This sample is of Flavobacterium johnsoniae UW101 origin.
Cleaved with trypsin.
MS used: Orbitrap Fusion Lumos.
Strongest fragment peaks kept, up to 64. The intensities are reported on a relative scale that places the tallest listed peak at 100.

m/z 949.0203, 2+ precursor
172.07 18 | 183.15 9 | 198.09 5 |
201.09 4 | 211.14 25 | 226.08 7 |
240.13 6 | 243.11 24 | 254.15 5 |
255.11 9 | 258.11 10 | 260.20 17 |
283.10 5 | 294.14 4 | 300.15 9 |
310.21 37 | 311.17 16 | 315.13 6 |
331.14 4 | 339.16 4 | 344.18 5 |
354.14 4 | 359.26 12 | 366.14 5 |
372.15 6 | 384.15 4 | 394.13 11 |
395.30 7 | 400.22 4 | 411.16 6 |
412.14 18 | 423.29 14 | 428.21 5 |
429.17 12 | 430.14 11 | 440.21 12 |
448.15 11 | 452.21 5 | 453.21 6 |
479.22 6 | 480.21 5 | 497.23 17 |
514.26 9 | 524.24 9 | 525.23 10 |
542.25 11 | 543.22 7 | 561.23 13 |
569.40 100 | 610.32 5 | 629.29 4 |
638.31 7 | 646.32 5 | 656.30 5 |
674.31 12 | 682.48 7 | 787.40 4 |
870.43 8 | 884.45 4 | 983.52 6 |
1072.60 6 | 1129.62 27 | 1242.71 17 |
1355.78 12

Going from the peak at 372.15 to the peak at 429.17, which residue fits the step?
The distance between the peaks is 57.02, which fits the residue mass of glycine (G), 57.02.

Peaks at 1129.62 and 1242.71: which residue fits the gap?
A gap of 113.09 fits leucine or isoleucine (L/I), residue mass 113.08.

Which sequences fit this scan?
NGAEGIILGC[Carbamidomethyl]TEIPLVIK
Posterior probability: 99%

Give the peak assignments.
b2 (172.07), internal IP-CO (183.15), internal AE (201.09), internal IP (211.14), b3-NH3 (226.08), b3 (243.11), internal GAE (258.11), y2 (260.20), internal EGI (300.15), internal PLV (310.21), internal GAEG (315.13), internal LGC[Carbamidomethyl] (331.14), internal TEI (344.18), b4-H2O (354.14), y3 (359.26), b4 (372.15), b5-H2O (411.16), b5-NH3 (412.14), internal IPLV (423.29), b5 (429.17), internal GC[Carbamidomethyl]TE (448.15), a6 (514.26), b6-H2O (524.24), b6-NH3 (525.23), b6 (542.25), y5 (569.40), b7-NH3 (638.31), y6 (682.48), y9 (1072.60), y10 (1129.62), y11 (1242.71), y12 (1355.78)

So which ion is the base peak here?
The ion at m/z 569.40 is y5, corresponding to the last 5 residues (PLVIK), charge 1+.

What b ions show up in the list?
b2, b3, b4, b5 and b6.

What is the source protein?
Aspartate racemase (Fjoh_2497, A5FH02), residues 188 to 205.